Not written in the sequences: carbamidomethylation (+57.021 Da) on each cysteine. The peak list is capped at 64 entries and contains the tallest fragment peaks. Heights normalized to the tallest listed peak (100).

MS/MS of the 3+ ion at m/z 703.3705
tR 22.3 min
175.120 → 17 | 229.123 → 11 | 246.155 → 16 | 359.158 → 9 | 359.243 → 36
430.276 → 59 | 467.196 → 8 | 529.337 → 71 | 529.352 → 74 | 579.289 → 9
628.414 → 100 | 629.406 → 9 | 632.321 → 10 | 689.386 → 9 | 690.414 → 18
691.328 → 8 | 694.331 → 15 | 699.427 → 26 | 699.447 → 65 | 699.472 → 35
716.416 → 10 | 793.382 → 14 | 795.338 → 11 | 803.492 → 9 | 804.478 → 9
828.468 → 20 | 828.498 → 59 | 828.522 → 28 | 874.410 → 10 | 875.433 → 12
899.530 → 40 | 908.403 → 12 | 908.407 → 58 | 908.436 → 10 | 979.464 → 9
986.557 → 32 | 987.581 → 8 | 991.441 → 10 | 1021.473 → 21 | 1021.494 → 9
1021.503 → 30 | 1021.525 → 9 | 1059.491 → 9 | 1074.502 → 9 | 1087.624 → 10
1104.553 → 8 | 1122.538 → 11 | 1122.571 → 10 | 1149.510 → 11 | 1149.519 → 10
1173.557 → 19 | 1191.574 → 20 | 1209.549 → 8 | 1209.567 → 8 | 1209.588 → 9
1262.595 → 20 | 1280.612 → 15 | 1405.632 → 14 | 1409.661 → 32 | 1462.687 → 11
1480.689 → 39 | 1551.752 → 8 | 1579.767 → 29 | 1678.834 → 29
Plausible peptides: {"IAEQHDVDITSAEAVVALAR": "confident, 99%"}
Modified residues: none
Elemental formula: C90H150N26O32
Explained intensity: 61%
Cleavages seen: 14 of 19
Order not fixed by the main ion series: I1-H5, D6-V7
Peak identities: 175.120 is y1+; 246.155 is y2+; 359.158 is SAEA internal; 359.243 is y3+; 430.276 is y4+; 529.352 is y5+; 579.289 is b5+; 628.414 is y6+; 699.447 is y7+; 793.382 is b7+; 828.498 is y8+; 875.433 is b17++; 899.530 is y9+; 908.407 is b8+; 986.557 is y10+; 1021.494 is b9+; 1087.624 is y11+; 1104.553 is b10-H2O+; 1122.538 is b10+; 1191.574 is b11-H2O+; 1209.567 is b11+; 1262.595 is b12-H2O+; 1280.612 is b12+; 1409.661 is b13+; 1462.687 is b14-H2O+; 1480.689 is b14+; 1579.767 is b15+; 1678.834 is b16+

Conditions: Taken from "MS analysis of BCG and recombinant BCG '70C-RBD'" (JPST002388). Sauton medium cultures; culture filtrate and cell lysate separated by SDS-PAGE; 40 and 60 kDa bands excised, reduced, alkylated, in-gel trypsin digestion; nanoLC on TripleTOF 5600+ in data-dependent mode. Sample conditions: organism: Mycobacterium bovis BCG; medium: Sauton medium; extract: SDS-PAGE gel band, in-gel trypsin digest. Proteins were subjected to digestion with trypsin. Instrument = TripleTOF 5600.